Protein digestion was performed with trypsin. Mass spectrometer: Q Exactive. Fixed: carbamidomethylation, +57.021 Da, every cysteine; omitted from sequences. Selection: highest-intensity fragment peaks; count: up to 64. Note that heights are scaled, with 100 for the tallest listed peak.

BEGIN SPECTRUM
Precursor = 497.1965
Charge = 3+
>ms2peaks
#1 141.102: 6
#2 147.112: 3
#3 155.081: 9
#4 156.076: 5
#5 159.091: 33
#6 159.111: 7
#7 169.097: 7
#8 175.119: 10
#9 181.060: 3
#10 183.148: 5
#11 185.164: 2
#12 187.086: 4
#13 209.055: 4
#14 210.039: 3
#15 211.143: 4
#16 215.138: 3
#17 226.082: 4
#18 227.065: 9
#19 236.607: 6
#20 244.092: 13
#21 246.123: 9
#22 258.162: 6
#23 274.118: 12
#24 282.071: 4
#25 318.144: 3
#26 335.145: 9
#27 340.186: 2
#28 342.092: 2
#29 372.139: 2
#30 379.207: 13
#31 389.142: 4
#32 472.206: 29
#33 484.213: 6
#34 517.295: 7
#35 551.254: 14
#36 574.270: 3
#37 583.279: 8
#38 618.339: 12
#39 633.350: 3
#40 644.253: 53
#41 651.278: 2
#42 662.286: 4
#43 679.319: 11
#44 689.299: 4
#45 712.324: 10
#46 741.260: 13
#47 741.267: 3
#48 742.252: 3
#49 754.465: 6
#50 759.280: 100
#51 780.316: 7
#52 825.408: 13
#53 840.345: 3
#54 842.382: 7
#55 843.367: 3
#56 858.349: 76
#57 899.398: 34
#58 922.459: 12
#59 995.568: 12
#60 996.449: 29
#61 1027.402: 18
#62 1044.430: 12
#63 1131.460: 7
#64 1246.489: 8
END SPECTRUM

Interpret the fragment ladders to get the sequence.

Precursor record: m/z 497.1965 | charge 3+ | neutral mass 1488.568 Da.

From the C-terminus, the y series, with water plus one proton (19.018) as its origin:
y1 175.119: +156.101 = R
y2 335.145: +160.026 = C(+57.02)
y3 472.206: +137.061 = H
y5 644.253: +172.047 = perhaps D + G (order unknown)
y6 759.280: +115.027 = D
y7 858.349: +99.069 = V
y8 1044.430: +186.081 = W
y9 1131.460: +87.030 = S
y10 1246.489: +115.029 = D
MH+ minus the last y ion: 243.09 = perhaps D + Q, or E + N, or G + W (order unknown)

From these steps alone: {243.09}DSWVD{172.047}HCR.

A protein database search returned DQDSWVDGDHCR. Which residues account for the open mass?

- DQ: calculated 243.086, observed 243.09
- GD: calculated 172.048, observed 172.047
Calculated mass 1488.569 Da; observed 1488.568 Da.

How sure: very high
Peak identities:
159.091,Imm-W
175.119,y1
226.082,b2-H2O
227.065,b2-NH3
236.607,y3++
244.092,b2
246.123,int SW-CO
274.118,int SW
335.145,y2
342.092,b3-NH3
389.142,int DSW
472.206,y3
644.253,y5
741.267,y6-H2O
742.252,y6-NH3
759.280,y6
840.345,y7-H2O
858.349,y7
1027.402,y8-NH3
1044.430,y8
1131.460,y9
1246.489,y10